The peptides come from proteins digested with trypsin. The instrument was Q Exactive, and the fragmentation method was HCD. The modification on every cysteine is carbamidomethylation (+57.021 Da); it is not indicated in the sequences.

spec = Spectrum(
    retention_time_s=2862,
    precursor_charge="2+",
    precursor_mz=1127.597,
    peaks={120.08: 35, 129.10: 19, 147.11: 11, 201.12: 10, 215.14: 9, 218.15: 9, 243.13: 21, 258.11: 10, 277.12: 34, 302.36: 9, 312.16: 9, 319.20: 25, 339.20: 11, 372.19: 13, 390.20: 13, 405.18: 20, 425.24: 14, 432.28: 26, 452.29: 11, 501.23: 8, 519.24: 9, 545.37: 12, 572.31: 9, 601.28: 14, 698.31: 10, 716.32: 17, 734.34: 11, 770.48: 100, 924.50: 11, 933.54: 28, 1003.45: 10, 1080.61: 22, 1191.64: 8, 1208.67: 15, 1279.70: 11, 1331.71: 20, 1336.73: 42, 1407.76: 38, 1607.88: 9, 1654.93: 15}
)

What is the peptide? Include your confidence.
ELFEQSIAGAQFYPGAIITAK
Chance of being right: 0.99

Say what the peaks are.
120.08 = immonium F, 129.10 = y1-H2O, 147.11 = y1, 201.12 = y2-NH3, 215.14 = a2, 218.15 = y2, 243.13 = b2, 258.11 = EQ internal, 277.12 = FE internal, 319.20 = y3, 339.20 = PGAI internal, 372.19 = b3-H2O, 390.20 = b3, 405.18 = FEQ internal, 432.28 = y4, 452.29 = PGAII internal, 501.23 = b4-H2O, 519.24 = b4, 545.37 = y5, 716.32 = b6-H2O, 734.34 = b6, 770.48 = y8, 933.54 = y9, 1080.61 = y10, 1191.64 = y11-NH3, 1208.67 = y11, 1279.70 = y12, 1336.73 = y13, 1407.76 = y14, 1607.88 = y16

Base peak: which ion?
m/z 770.48 is assigned as y8, that is, the last 8 residues (PGAIITAK), charge 1+.